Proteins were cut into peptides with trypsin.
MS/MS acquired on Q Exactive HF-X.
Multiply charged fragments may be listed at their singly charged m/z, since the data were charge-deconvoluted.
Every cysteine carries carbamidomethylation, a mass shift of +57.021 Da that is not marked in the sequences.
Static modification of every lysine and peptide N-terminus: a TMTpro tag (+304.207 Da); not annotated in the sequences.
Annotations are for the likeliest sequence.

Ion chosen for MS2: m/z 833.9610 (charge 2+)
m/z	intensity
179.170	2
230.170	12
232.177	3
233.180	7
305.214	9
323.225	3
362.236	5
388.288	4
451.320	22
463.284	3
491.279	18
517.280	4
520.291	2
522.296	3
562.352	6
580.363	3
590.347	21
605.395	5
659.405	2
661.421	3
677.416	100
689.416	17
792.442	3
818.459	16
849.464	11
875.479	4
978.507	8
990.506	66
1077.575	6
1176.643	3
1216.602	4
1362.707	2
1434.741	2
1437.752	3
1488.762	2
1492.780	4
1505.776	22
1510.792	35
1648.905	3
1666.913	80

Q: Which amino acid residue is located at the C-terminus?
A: Lysine (K)

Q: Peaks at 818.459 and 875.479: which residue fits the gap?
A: Gap: 57.020 | Match: glycine (G) | Residue mass: 57.021

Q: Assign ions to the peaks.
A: 451.320 = y1, 580.363 = y2, 677.416 = y3, 792.442 = y4, 849.464 = y5, 978.507 = y6, 1077.575 = y7, 1176.643 = y8, 362.236 = b1, 491.279 = b2, 590.347 = b3, 689.416 = b4, 818.459 = b5, 875.479 = b6, 990.506 = b7, 1216.602 = b9, 659.405 = y3-H2O, 463.284 = a2, 562.352 = a3, 661.421 = a4, 1666.913 = p, 305.214 = tag ion

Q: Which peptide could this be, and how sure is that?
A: GEVVEGDPEK
Confidence: 0.99

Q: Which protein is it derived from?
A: Mitochondrial import inner membrane translocase subunit TIM44 (TIMM44, A0A9F5MYG1), residues 396 to 405.

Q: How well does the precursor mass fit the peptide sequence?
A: From the calculated m/z, 833.9608, an error of +0.2 ppm follows.

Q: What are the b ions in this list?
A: b1, b2, b3, b4, b5, b6, b7 and b9.